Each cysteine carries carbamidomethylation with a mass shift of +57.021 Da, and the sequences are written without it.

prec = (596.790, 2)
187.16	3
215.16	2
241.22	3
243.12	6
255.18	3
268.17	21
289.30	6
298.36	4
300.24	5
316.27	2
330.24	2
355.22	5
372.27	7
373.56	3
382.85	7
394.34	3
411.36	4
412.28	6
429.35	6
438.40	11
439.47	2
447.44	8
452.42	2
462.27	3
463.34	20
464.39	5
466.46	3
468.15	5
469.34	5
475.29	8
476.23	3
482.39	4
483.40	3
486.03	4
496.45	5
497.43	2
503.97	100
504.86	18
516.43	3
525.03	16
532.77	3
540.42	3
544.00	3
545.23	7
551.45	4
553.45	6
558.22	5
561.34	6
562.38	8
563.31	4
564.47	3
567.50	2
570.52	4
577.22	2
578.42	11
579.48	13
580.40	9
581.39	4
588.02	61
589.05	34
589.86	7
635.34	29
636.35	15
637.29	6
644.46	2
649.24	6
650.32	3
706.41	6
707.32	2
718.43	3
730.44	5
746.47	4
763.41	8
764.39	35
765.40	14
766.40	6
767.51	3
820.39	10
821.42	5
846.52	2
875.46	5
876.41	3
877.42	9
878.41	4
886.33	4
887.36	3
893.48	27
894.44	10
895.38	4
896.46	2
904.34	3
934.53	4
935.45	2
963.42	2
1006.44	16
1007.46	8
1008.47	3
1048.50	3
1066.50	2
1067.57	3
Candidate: SVIEEGDCKR
Probability: 0.99
Explained intensity: 49%; Precursor neutral mass: 1191.565 Da; Termini: one end was not made by the enzyme
Peak assignments:
- b(2), 187.16
- b(3), 300.24
- b(4)-18, 411.36
- b(4), 429.35
- y(7)-18^2, 438.40
- y(3), 463.34
- y(3) isotope, 464.39
- y(8)^2, 503.97
- b(5)-18, 540.42
- y(4)-17, 561.34
- y(4), 578.42
- prec-18^2, 588.02
- y(5), 635.34
- y(5) isotope, 636.35
- b(7), 730.44
- y(6)-18, 746.47
- y(6), 764.39
- y(6) isotope, 765.40
- y(7)-18, 875.46
- y(7), 893.48
- y(7) isotope, 894.44
- y(8), 1006.44
- y(8) isotope, 1007.46

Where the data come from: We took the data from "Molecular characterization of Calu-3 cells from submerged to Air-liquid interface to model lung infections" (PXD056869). Sample from Homo sapiens. Cells lysed in 8 M urea, sonicated, reduced with DTT, alkylated with IAA, trypsin digested, C18 desalted. EASY-Spray C18 50 cm nLC1000, 80 min gradient, Orbitrap Velos, CID top 20 DDA. Recorded for this sample: strain: Calu-3; material: lung epithelial cells. Protease used: trypsin. Which instrument and fragmentation? LTQ Orbitrap Velos and CID. The fragment scans are low resolution (about ±0.5 m/z).